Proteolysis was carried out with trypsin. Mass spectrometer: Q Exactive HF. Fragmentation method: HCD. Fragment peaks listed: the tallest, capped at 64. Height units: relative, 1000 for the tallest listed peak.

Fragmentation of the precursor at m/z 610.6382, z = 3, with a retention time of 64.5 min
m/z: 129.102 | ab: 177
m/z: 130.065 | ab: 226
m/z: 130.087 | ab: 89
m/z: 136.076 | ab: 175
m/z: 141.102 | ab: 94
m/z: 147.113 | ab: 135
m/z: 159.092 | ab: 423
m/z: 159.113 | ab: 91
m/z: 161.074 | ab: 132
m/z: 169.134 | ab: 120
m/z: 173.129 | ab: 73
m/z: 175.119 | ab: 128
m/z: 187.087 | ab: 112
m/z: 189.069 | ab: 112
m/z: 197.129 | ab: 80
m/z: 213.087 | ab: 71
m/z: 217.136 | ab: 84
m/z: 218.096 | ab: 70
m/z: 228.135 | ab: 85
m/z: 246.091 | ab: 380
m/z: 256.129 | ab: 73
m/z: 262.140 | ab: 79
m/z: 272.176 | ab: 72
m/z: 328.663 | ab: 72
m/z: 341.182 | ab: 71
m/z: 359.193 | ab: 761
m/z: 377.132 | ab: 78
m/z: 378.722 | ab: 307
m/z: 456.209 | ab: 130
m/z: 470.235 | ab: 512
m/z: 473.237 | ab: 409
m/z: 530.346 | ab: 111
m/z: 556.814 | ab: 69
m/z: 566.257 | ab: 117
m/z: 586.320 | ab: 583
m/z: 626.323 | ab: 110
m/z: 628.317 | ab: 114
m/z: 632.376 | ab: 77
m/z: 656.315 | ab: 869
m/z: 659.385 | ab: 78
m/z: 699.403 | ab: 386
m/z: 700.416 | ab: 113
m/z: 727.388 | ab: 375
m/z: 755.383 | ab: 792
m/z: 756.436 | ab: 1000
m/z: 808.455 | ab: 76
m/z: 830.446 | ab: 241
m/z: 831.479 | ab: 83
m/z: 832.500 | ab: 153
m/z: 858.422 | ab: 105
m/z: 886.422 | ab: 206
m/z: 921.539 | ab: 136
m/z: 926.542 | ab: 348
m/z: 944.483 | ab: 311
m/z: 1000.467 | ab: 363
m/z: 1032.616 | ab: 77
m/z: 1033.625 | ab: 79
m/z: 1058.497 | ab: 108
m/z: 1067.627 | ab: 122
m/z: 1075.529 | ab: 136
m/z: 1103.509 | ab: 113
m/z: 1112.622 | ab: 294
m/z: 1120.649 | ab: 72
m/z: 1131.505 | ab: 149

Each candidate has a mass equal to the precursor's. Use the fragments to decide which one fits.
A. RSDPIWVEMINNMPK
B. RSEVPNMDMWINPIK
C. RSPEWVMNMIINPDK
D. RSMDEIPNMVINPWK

The answer is RSPEWVMNMIINPDK, option C. Matched b and y ions stand at 3 for A, 1 for B, 17 for C and 3 for D.

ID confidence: 0.99
Explained peaks: 129.102 y1-H2O+, 130.087 y1-NH3+, 147.113 y1+, 159.092 imm W, 213.087 int. PD, 218.096 int. MN-CO, 228.135 int. IN, 246.091 int. MN, 262.140 y2+, 328.663 b5++, 341.182 y3-H2O+, 359.193 y3+, 377.132 int. MNM, 456.209 y4-NH3+, 470.235 b4+, 473.237 y4+, 566.257 b9++, 586.320 y5+, 628.317 a5+, 656.315 b5+, 699.403 y6+, 727.388 a6+, 755.383 b6+, 830.446 y7+, 886.422 b7+, 944.483 y8+, 1000.467 b8+, 1058.497 y9-NH3+, 1075.529 y9+, 1103.509 a9+, 1131.505 b9+